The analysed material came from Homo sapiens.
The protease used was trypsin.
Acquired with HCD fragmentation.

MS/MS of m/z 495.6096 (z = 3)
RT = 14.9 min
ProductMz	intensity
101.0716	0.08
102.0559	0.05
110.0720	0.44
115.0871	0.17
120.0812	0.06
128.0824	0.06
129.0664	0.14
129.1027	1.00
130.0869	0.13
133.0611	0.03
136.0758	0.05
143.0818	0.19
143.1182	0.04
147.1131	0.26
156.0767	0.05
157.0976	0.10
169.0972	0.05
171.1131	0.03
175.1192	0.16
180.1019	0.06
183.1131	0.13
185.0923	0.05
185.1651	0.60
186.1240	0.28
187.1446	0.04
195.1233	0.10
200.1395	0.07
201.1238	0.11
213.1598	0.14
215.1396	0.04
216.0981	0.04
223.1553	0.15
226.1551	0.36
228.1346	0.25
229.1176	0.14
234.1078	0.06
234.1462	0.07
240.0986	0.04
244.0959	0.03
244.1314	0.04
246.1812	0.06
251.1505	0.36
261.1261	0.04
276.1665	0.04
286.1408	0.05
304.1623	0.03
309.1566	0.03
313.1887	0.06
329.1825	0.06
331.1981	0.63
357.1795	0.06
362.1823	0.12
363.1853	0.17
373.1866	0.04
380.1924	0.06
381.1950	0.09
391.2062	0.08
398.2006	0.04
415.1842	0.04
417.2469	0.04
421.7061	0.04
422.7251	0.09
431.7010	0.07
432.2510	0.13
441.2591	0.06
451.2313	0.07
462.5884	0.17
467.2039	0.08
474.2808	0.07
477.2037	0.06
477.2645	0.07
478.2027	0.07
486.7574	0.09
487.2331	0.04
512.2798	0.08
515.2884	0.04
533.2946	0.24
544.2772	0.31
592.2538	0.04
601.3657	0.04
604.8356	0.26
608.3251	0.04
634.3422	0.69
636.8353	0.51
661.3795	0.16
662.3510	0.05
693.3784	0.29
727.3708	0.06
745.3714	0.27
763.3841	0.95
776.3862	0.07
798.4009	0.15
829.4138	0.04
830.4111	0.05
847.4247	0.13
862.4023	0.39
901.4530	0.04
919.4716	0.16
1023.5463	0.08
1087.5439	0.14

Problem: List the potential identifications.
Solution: VLGKPKPEEM(ox)NVK (99%)

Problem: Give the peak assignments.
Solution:
147.11  y(1)
246.18  y(2)
862.40  y(7)
431.70  y(7)++
1087.54  y(9)
544.28  y(9)++
608.33  y(10)++
636.84  y(11)++
693.38  y(12)++
462.59  y(12)+++
213.16  b(2)
129.10  y(1)-H2O
130.09  y(1)-NH3
798.40  y(7)-CH4SO
487.23  y(8)-NH3++
1023.55  y(9)-CH4SO
512.28  y(9)-CH4SO++
604.84  y(11)-CH4SO++
661.38  y(12)-CH4SO++
185.17  a(2)
474.28  p-CH4SO+++
102.06  imm E
Further peaks fit a co-eluting peptide: AGVETTTPSK/2 at m/z 495.76, with b(2) 129.07, b(3) 228.13, y(2) 234.15, y(3) 331.20, b(4) 357.18, y(5) 533.29, y(6) 634.34, y(7) 763.38, y(9) 919.47